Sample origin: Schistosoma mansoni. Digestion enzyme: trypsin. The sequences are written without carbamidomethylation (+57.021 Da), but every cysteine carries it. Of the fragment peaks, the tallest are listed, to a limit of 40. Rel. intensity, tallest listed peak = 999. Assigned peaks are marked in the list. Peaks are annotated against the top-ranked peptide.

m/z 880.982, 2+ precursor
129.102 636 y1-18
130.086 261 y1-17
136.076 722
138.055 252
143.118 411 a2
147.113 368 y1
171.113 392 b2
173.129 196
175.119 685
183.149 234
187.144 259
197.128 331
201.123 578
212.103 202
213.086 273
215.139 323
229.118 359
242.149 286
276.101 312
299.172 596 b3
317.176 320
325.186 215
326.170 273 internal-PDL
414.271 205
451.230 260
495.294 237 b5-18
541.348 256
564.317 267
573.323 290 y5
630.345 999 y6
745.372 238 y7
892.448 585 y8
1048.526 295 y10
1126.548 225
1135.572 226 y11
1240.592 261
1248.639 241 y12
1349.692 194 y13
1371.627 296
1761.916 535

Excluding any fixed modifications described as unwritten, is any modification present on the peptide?
Yes, it bears deamidation on N11.

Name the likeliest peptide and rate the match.
GLQLTLSGVFN(deam)GPDLTK [very high]

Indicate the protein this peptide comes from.
Voltage-dependent anion-selective channel protein 1 (G4VN15), residues 255 to 271.

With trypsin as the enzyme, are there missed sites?
No, none.

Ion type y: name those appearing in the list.
y1, y5, y6, y7, y8, y10, y11, y12 and y13.